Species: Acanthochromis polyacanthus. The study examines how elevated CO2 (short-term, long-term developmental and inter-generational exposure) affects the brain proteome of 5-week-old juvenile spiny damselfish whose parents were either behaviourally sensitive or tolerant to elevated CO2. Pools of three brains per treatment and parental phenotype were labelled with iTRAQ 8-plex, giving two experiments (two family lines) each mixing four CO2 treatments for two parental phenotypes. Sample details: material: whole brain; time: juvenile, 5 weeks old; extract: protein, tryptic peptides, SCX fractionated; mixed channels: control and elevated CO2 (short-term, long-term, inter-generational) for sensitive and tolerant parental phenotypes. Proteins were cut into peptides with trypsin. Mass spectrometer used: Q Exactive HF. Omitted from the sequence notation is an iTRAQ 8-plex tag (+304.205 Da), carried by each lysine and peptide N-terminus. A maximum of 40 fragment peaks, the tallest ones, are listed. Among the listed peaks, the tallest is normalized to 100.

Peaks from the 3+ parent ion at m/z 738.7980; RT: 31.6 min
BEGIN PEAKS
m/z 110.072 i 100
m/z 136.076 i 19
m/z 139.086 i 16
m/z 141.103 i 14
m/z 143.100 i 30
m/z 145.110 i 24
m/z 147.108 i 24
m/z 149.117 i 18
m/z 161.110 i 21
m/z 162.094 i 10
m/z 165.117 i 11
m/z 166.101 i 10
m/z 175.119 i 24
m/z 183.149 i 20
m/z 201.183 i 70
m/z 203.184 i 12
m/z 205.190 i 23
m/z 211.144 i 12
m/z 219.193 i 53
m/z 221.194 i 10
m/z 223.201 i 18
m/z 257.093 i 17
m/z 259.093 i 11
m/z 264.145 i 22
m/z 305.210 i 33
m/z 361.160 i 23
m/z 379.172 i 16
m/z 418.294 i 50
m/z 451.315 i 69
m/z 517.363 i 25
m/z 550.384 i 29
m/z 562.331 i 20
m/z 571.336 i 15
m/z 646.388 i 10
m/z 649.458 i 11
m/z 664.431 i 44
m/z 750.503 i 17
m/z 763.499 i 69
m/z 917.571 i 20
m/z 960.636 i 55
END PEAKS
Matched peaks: 451.32 -> y1+ +K, 550.38 -> y2+ +V, 649.46 -> y3+ +V, 750.50 -> y4+ +T, 960.64 -> y6+ +PL, 418.29 -> b1+ +I, 517.36 -> b2+ +V, 664.43 -> b3+ +F, 763.50 -> b4+ +V, 917.57 -> b6+ +PG, 571.34 -> b8++ +HS, 562.33 -> b8-H2O++, 183.15 -> internal IP-CO, 211.14 -> internal IP, 379.17 -> internal PGHS, 110.07 -> imm(H), 305.21 -> cleaved tag
Possible peptides:
#1 IVFVPGHSIPLTVVK, probability 99%
PTMs: only the fixed ones
Formula: C92[13C]14H176N24[15N]2O24
Calculated mass: 2213.3761 Da
Backbone bonds with an ion: 11 of 14
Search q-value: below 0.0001
Protein: Arginine--tRNA ligase, cytoplasmic (A0A3Q1G0Q5)
Species: Acanthochromis polyacanthus
Neutral mass: 2213.372 Da